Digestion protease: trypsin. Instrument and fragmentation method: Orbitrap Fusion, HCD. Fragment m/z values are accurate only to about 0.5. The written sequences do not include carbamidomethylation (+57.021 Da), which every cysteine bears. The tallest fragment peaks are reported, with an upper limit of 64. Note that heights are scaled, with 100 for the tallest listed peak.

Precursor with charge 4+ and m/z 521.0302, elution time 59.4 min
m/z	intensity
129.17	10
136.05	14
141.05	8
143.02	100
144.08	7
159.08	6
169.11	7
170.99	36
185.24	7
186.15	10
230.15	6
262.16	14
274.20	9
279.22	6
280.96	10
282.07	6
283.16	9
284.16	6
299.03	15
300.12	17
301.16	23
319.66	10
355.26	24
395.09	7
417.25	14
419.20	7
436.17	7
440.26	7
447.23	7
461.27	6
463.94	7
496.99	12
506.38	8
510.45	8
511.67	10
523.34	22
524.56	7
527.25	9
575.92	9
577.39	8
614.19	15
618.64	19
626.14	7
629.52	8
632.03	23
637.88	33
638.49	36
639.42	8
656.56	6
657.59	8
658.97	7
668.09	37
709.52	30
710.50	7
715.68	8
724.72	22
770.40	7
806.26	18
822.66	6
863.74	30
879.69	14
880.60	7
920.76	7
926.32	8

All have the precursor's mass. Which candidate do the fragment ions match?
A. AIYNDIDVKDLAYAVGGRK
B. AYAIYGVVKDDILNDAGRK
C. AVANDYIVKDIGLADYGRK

Answer: C (AVANDYIVKDIGLADYGRK).

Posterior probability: 99%
Marked peaks: y4 at 523.34 | y4²⁺ at 262.16 | y5 at 638.49 | y6 at 709.52 | y6²⁺ at 355.26 | y7 at 822.66 | y8 at 879.69 | y9²⁺ at 496.99 | y11²⁺ at 618.64 | y12²⁺ at 668.09 | y13²⁺ at 724.72 | y14²⁺ at 806.26 | y15²⁺ at 863.74 | y16²⁺ at 920.76 | y16³⁺ at 614.19 | y17³⁺ at 637.88 | b2 at 170.99 | y1-H2O at 129.17 | y4-NH3 at 506.38 | a2 at 143.02 | immonium Y at 136.05 | y5 13C at 639.42 | y6 13C at 710.50 | y8 13C at 880.60